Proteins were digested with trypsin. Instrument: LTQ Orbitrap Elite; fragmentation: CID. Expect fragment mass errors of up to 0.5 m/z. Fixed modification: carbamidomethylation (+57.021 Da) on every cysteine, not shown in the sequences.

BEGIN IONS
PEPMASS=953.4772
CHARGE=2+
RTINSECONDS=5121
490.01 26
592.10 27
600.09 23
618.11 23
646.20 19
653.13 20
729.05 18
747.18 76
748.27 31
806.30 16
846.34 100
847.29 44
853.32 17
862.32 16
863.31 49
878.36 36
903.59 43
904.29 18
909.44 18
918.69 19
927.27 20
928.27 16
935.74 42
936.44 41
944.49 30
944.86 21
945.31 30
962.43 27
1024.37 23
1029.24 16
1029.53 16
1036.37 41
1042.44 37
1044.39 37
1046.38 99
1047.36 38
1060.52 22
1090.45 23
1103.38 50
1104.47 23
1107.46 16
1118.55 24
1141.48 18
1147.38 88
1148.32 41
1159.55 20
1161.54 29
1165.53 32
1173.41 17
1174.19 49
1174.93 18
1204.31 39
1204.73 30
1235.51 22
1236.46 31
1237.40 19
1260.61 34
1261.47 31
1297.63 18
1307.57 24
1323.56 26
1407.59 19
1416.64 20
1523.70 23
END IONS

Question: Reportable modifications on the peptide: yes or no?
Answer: No, there is none to report.

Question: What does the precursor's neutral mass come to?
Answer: It comes to 1904.940 Da, via (m/z − 1.00728) × 2.

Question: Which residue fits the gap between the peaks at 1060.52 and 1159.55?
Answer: gap=99.03; residue=valine (V); residue mass=99.07

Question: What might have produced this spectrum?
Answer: {"LAAQDFLTTVVEQDNNK": 0.99}

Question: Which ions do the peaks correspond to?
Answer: 490.01 [y4]; 600.09 [y5-H2O]; 618.11 [y5]; 646.20 [b6]; 747.18 [y6]; 748.27 [y6 isotope]; 846.34 [y7]; 847.29 [y7 isotope]; 944.49 [precursor-H2O 2+]; 945.31 [y8]; 1042.44 [b10-H2O]; 1046.38 [y9]; 1047.36 [y9 isotope]; 1060.52 [b10]; 1141.48 [b11-H2O]; 1147.38 [y10]; 1148.32 [y10 isotope]; 1159.55 [b11]; 1260.61 [y11]; 1261.47 [y11 isotope]; 1407.59 [y12]; 1416.64 [b13]

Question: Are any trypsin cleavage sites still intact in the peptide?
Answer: The peptide contains none.

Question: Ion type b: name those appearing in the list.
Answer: b6, b10, b11 and b13.